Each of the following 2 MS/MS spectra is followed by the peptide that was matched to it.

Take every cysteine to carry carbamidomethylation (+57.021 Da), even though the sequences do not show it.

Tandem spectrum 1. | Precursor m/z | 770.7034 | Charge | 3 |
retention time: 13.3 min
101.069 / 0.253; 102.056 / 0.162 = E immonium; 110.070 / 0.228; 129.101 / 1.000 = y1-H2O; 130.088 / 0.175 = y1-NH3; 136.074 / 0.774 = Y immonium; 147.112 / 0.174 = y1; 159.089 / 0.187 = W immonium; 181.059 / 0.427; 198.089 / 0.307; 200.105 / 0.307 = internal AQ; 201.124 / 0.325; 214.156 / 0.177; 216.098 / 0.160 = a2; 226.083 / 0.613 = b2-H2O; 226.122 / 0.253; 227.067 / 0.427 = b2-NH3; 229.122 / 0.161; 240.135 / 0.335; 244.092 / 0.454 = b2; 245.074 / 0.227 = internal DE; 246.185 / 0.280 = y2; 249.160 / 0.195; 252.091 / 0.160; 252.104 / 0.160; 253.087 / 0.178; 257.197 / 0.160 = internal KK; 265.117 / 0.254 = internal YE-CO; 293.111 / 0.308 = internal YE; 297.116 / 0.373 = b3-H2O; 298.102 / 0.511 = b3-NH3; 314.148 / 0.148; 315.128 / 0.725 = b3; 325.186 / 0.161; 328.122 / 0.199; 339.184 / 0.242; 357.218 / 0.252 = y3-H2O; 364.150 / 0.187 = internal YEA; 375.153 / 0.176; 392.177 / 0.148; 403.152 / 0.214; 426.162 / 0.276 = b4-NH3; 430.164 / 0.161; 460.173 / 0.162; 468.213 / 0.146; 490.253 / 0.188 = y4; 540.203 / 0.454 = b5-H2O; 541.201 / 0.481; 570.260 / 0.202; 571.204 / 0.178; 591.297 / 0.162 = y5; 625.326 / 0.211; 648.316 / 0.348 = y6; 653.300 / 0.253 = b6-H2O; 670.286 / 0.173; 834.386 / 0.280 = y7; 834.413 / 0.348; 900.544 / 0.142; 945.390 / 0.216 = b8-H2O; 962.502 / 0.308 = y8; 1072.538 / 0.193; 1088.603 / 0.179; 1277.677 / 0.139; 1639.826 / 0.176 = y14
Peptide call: QDAQDLYEAGEKKWGTDEVK
Confidence: 99%
Alternatives: none in contention
Modified residues: none
Monoisotopic mass: 2309.0812 Da
Mass error: +3.1 ppm
Source protein: Annexin A4 (ANXA4, P13214)
Taxon: Bos taurus
Order not shown by the fragments: Q1-D2, Q4-L6, Y7-K12, D17-E18

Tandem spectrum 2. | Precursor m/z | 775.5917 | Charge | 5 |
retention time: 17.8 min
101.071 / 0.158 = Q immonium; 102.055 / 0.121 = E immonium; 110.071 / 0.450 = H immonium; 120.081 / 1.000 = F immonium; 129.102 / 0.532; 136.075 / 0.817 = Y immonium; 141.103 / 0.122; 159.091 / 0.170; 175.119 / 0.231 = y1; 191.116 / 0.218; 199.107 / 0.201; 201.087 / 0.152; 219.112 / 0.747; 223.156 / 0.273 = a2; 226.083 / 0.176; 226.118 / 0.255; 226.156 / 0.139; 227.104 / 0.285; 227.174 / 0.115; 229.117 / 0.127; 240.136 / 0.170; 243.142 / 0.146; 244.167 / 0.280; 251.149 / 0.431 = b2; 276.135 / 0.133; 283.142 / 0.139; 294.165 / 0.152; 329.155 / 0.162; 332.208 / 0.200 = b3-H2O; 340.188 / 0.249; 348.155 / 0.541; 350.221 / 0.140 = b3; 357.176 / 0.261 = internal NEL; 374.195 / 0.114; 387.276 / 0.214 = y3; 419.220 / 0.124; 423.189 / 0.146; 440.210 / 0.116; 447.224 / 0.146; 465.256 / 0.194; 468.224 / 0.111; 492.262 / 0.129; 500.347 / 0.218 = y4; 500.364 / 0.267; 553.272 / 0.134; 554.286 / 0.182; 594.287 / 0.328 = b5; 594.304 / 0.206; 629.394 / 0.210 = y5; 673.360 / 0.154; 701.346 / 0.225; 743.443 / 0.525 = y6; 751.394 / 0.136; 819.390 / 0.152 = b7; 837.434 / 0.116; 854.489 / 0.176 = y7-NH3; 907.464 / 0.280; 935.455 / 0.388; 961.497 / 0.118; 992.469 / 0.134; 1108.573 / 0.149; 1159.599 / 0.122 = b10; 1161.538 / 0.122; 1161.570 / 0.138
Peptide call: HLVDEPQNLIKQNCDQFEKLGEYGFQNELIVR
Confidence: 90%
Alternatives: none in contention
Modified residues: only the fixed ones
Monoisotopic mass: 3872.9156 Da
Mass error: +1.7 ppm
Source protein: Albumin (ALB, B0JYQ0)
Taxon: Bos taurus
Order not shown by the fragments: H1-L2, D4-E5, P6-Q7, N8-I10, K11-Q26, I30-V31

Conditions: Taxon: Bos taurus. Fecal samples from diarrheic calves were screened for rotavirus A, and positive samples were passaged in MA-104 cells to isolate the viruses. Semi-purified virus isolates were characterised by shotgun LC-MS/MS for whole-protein sequencing and genotyping, revealing two rotavirus A strains and one rotavirus B strain. Cleaved with trypsin. Instrument = TripleTOF 5600.